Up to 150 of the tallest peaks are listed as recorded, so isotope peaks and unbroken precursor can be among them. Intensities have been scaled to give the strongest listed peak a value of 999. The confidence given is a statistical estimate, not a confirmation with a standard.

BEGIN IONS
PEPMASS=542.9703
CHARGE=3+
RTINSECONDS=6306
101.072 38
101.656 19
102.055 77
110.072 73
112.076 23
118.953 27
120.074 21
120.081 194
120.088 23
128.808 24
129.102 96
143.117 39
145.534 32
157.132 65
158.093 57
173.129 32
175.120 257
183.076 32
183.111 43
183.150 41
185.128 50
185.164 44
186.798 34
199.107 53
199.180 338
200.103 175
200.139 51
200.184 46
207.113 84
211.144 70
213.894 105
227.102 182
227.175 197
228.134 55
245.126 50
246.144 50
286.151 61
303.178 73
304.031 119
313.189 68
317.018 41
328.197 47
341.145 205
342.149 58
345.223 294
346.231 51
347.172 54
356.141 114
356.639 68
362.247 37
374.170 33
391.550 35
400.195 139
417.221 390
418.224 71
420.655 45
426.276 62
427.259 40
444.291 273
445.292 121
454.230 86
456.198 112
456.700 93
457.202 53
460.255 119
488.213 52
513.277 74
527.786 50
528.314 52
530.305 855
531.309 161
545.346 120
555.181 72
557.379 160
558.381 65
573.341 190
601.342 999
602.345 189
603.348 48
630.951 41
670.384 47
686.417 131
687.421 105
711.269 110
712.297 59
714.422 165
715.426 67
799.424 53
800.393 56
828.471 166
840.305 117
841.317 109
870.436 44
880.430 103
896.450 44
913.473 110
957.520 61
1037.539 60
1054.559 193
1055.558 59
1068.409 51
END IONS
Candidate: ILAQFPENLALNQR (very high)
Share of listed intensity explained: 65% | Bonds covered: 11 of 13
Annotation: 601.342 y5+; 530.305 y4+; 417.221 y3+; 199.180 a2+; 175.120 y1+; 341.145 internal PEN; 227.175 b2+; 120.081 immonium F; 1054.559 y9+; 573.341 b5+; 602.345 y5+ 13C; 227.102 internal PE; 200.103 internal AQ; 828.471 y7+; 714.422 y6+; 531.309 y4+ 13C; 400.195 y3-NH3+; 545.346 a5+; 460.255 internal LAQF; 913.473 b8+; 454.230 internal PENL; 102.055 immonium E; 513.277 y4-NH3+; 303.178 y2+; 418.224 y3+ 13C; 313.189 internal LAQ; 715.426 y6+ 13C; 157.132 internal LA-CO; 426.276 b4+; 957.520 y8+; 286.151 y2-NH3+; 1037.539 y9-NH3+; 1055.558 y9+ 13C; 342.149 internal PEN 13C; 158.093 y1-NH3+; 228.134 internal NL; 347.172 internal AQF; 799.424 b7+; 199.107 internal PE-CO; 488.213 internal FPEN; 200.139 internal NL-CO; 185.128 internal LA; 527.786 y9++; 603.348 y5+ 13C2; 670.384 b6+; 200.184 a2+ 13C; 896.450 b8-NH3+; 101.072 immonium Q; 374.170 internal FPE

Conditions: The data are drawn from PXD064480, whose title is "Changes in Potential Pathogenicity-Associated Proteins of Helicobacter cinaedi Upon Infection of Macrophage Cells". The analysed material came from Helicobacter cinaedi CCUG 18818 = ATCC BAA-847. Recorded for this sample: strain: ATCC BAA-847. Digestion of the proteins employed trypsin. The spectra were recorded on Q Exactive HF.